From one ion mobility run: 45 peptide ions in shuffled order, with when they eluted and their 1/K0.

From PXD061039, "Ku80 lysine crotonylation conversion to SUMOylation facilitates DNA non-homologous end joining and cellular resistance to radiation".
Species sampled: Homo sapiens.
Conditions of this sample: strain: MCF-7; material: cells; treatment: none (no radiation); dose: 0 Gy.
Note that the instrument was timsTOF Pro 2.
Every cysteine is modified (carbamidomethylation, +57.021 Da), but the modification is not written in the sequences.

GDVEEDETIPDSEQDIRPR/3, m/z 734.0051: 26.1 min, 1/K0 0.904
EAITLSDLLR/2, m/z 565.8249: 62.6 min, 1/K0 0.906
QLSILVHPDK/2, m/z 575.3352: 21.9 min, 1/K0 0.929
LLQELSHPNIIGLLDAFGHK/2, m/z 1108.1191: 78.0 min, 1/K0 1.309
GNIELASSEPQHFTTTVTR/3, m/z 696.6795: 31.1 min, 1/K0 0.895
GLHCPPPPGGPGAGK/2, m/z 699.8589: 6.9 min, 1/K0 0.978
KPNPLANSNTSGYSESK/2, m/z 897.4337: 7.1 min, 1/K0 1.105
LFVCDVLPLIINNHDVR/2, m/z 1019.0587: 78.2 min, 1/K0 1.221
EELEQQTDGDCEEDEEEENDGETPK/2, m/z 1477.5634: 16.4 min, 1/K0 1.291
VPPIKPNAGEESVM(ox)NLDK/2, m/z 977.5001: 24.4 min, 1/K0 1.171
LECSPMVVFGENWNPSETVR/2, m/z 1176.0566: 69.1 min, 1/K0 1.265
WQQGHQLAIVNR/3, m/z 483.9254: 16.7 min, 1/K0 0.790
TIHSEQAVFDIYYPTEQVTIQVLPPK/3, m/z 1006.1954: 74.6 min, 1/K0 1.069
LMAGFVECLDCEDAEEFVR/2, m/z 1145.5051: 71.7 min, 1/K0 1.244
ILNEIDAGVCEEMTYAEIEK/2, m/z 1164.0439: 67.0 min, 1/K0 1.259
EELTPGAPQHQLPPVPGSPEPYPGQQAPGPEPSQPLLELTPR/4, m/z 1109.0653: 66.1 min, 1/K0 0.967
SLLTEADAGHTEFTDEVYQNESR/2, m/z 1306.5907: 45.4 min, 1/K0 1.319
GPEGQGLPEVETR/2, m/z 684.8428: 19.8 min, 1/K0 0.927
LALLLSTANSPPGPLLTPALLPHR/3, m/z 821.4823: 79.2 min, 1/K0 0.946
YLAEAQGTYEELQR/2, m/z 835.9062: 30.4 min, 1/K0 1.086
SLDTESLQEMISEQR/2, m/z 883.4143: 54.3 min, 1/K0 1.089
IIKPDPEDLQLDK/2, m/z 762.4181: 33.1 min, 1/K0 1.041
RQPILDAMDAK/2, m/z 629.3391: 19.4 min, 1/K0 0.962
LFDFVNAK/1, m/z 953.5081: 41.8 min, 1/K0 1.247
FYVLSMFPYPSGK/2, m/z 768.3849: 75.4 min, 1/K0 1.032
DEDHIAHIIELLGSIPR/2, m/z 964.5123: 77.9 min, 1/K0 1.176
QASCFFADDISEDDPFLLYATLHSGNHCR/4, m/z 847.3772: 76.7 min, 1/K0 1.032
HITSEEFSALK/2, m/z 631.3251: 18.1 min, 1/K0 0.958
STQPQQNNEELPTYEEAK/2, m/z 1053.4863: 19.0 min, 1/K0 1.168
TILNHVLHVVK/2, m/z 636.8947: 26.6 min, 1/K0 1.007
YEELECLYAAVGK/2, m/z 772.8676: 54.3 min, 1/K0 1.050
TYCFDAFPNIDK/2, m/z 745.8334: 51.6 min, 1/K0 1.014
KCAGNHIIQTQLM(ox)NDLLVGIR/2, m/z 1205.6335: 83.1 min, 1/K0 1.323
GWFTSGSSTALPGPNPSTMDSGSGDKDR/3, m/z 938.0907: 46.3 min, 1/K0 0.983
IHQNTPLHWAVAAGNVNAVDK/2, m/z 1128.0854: 31.5 min, 1/K0 1.244
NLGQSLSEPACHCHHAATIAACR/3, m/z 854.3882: 11.7 min, 1/K0 1.003
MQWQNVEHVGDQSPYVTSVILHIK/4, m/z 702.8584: 61.9 min, 1/K0 0.973
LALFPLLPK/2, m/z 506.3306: 73.4 min, 1/K0 0.866
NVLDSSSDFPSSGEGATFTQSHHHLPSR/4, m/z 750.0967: 29.1 min, 1/K0 1.004
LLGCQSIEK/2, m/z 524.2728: 14.2 min, 1/K0 0.869
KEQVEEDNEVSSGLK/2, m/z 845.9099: 8.6 min, 1/K0 1.067
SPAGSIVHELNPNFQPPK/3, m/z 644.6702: 41.6 min, 1/K0 0.934
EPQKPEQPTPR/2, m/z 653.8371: 4.2 min, 1/K0 0.971
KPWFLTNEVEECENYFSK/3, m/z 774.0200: 57.7 min, 1/K0 0.951
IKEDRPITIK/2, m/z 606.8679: 6.7 min, 1/K0 0.934